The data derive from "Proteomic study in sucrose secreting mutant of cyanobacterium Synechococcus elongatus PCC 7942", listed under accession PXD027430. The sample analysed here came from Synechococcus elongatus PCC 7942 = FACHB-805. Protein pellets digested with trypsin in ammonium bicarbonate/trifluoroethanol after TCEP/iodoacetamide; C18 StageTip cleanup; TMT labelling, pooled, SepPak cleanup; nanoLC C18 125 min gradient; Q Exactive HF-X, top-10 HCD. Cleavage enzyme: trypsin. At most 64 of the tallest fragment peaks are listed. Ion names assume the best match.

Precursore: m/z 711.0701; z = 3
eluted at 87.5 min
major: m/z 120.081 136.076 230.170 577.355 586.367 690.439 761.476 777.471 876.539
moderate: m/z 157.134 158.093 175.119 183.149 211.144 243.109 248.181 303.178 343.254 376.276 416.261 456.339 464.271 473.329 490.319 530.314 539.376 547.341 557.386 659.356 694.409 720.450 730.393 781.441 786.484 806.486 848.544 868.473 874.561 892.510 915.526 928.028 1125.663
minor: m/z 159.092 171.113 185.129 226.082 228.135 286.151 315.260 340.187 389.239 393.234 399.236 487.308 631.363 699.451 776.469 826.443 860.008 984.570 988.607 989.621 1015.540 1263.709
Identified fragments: [(120.081, "F immonium"), (136.076, "Y immonium"), (230.170, "tag ion"), (376.276, "y1"), (393.234, "b1"), (464.271, "b2"), (490.319, "y2"), (530.314, "y3-NH3"), (547.341, "y3"), (577.355, "b3"), (690.439, "b4"), (694.409, "y4"), (761.476, "b5"), (781.441, "y5"), (868.473, "y6"), (874.561, "b6"), (988.607, "b7"), (1015.540, "y7")]
Peptide call: [+229.1629]-YALIALNQFSSFGNK[+229.1629]
Est. probability: 0.99
Modified residues: a TMT 6/10/11-plex tag on the N-terminus and a TMT 6/10/11-plex tag on K15
Formula: C94[13C]8H157N21[15N]2O26
Calculated mass: 2130.1879 Da
Error: +0.3 ppm
Explained intensity: 39%
Bonds covered: 14 of 14
Observed mass: 2130.188 Da
Residues the ladder does not order: none
Apparently also in the isolation window: [+229.1629]-LITYGVLAGDK[+229.1629]EPIESIGLLGAR/4 at m/z 711.67, with y1 175.119, y3 303.178, y4 416.261, b2 456.339, b3 557.386, y6 586.367, y7 699.451, b4 720.450, b5 777.471, y8 786.484, b6 876.539, y9 915.526, b7 989.621, y11 1125.663